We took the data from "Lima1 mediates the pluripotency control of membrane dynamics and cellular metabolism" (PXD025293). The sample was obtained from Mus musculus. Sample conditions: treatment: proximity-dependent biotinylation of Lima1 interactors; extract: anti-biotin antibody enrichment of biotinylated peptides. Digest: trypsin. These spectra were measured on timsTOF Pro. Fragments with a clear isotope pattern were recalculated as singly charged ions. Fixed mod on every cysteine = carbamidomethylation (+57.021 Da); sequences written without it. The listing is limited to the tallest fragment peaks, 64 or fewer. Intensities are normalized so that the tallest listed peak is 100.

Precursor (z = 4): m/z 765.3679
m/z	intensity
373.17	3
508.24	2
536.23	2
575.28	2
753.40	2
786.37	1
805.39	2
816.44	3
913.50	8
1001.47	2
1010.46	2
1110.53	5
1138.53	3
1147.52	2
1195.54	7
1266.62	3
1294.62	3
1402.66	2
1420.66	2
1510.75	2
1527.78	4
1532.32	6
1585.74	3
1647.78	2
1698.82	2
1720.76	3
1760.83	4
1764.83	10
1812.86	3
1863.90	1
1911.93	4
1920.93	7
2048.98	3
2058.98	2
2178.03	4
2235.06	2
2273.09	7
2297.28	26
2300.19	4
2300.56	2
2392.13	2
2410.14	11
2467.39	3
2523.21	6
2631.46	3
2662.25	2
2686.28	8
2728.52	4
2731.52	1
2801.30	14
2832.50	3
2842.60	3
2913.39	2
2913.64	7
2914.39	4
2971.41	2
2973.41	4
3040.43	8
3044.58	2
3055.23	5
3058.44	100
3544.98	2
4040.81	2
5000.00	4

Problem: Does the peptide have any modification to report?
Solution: No, nothing to report.

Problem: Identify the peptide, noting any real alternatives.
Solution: SGLDYLHGTGHGVGSFLNVHEGPCGISYK [99%]

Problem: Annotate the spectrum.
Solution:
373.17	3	b4
508.24	2	a5
536.23	2	b5
575.28	2	?
753.40	2	?
786.37	1	b7
805.39	2	?
816.44	3	?
913.50	8	?
1001.47	2	b10
1010.46	2	y9
1110.53	5	a11
1138.53	3	b11
1147.52	2	y10
1195.54	7	b12
1266.62	3	a13
1294.62	3	b13
1402.66	2	?
1420.66	2	b15-18
1510.75	2	?
1527.78	4	?
1532.32	6	?
1585.74	3	b16
1647.78	2	?
1698.82	2	b17
1720.76	3	?
1760.83	4	?
1764.83	10	y16
1812.86	3	b18
1863.90	1	y17
1911.93	4	b19
1920.93	7	y18
2048.98	3	b20
2058.98	2	?
2178.03	4	b21
2235.06	2	b22
2273.09	7	y22
2297.28	26	?
2300.19	4	?
2300.56	2	?
2392.13	2	y23-18
2410.14	11	y23
2467.39	3	?
2523.21	6	y24
2631.46	3	?
2662.25	2	b26
2686.28	8	y25
2728.52	4	?
2731.52	1	?
2801.30	14	y26
2832.50	3	?
2842.60	3	?
2913.39	2	?
2913.64	7	?
2914.39	4	y27
2971.41	2	y28
2973.41	4	?
3040.43	8	?
3044.58	2	?
3055.23	5	?
3058.44	100	parent
3544.98	2	?
4040.81	2	?
5000.00	4	?

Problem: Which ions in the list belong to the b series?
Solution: b4, b5, b7, b10, b11, b12, b13, b16, b17, b18, b19, b20, b21, b22 and b26.

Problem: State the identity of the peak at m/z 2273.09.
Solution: The ion y22 accounts for m/z 2273.09: the last 22 residues (GTGHGVGSFLNVHEGPCGISYK), charge 1+.

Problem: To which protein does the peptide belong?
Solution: Xaa-Pro aminopeptidase 1 (Xpnpep1, Q6P1B1), residues 479 to 507.

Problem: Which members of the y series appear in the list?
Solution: y9, y10, y16, y17, y18, y22, y23, y24, y25, y26, y27 and y28.